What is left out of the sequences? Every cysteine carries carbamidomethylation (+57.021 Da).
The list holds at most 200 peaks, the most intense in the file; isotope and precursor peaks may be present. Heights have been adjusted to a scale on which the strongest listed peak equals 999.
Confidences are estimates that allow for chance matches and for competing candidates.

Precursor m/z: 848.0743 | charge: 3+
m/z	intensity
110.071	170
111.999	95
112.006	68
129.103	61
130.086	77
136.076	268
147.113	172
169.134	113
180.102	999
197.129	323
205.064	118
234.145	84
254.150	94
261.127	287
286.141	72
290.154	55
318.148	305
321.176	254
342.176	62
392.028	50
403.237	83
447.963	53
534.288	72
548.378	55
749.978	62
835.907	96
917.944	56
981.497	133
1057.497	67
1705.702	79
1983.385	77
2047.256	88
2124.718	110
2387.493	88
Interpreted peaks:
147.11 y1
234.15 y2
321.18 y3
534.29 y5
981.50 y9
261.13 b2
318.15 b3
129.10 y1-18
130.09 y1-17
197.13 b2-64
254.15 b3-64
290.15 a3
205.06 internal M[+15.9949]G
286.14 internal GLD
342.18 internal VQN
110.07 imm H
136.08 imm Y
Suggested sequence: LM[+15.9949]GLDYYSGGHLTHGYVQNVSSK
Est. probability: 90%
Alternative assignments: n/a
Elemental formula: C112H168N30O36S
Theoretical neutral mass: 2541.1958 Da
Mass error: +2.1 ppm
Bonds covered: 7 of 22
Order not fixed by the main ion series: L1-M2, L4-H14, G15-Q18, N19-V20

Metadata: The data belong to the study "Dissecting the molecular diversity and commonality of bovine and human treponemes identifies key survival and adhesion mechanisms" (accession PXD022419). Conditions of this sample: organism: Treponema pedis; material: cell pellet. The protease used was trypsin. MS instrument: Q Exactive.